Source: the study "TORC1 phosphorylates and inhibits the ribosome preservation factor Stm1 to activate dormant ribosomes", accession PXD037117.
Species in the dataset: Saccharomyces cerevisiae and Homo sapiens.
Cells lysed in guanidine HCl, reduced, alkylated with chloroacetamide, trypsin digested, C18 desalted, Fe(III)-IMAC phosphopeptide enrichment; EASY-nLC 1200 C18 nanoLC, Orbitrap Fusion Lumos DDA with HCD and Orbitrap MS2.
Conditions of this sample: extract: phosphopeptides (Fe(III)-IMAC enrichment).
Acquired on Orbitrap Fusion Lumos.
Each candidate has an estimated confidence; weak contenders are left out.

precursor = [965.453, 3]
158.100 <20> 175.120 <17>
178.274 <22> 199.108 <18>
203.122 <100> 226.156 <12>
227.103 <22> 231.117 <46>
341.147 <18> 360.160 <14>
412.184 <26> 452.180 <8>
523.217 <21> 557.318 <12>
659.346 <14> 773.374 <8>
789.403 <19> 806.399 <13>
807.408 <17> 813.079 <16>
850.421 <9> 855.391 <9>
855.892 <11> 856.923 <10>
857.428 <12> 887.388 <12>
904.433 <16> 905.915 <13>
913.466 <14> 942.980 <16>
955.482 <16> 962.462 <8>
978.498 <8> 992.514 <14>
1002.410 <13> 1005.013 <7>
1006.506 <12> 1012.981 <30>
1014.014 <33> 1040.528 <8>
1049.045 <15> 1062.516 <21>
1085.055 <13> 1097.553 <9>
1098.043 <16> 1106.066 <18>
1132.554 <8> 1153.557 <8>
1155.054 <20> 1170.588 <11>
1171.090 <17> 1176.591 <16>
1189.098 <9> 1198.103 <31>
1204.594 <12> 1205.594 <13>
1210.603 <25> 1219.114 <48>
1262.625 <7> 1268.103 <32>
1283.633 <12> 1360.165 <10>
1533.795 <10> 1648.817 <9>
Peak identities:
m/z 175.120: y1
m/z 199.108: int(TP)
m/z 203.122: a2
m/z 227.103: int(EP)
m/z 231.117: b2
m/z 341.147: int(PEN)
m/z 360.160: b3
m/z 412.184: int(PENA)
m/z 557.318: y4
m/z 789.403: y6-H3PO4
m/z 806.399: y13-H3PO4 2+
m/z 855.391: y13 2+
m/z 855.892: y13 2+ M+1
m/z 856.923: y14-H3PO4 2+
m/z 857.428: y14-H3PO4 2+ M+1
m/z 887.388: y6
m/z 904.433: y7-H3PO4
m/z 905.915: y14 2+
m/z 913.466: y15-H3PO4 2+
m/z 962.462: y15 2+
m/z 1002.410: y7
m/z 1012.981: y16 2+
m/z 1049.045: y18-H3PO4 2+
m/z 1062.516: y17 2+
m/z 1098.043: y18 2+
m/z 1106.066: y19-H3PO4 2+
m/z 1155.054: y19 2+
m/z 1170.588: y20-H3PO4 2+
m/z 1171.090: y20-H3PO4 2+ M+1
m/z 1219.114: y21-H3PO4 2+
m/z 1268.103: y21 2+
m/z 1283.633: y22-H3PO4 2+
Candidate: MVEPENAVTITPLRPEDDYS[+79.9663]PRER (99%)
PTMs: phosphorylation on S20
Molecular formula: C120H193N34O45PS
Monoisotopic mass: 2893.3317 Da
Observed mass: 2893.337 Da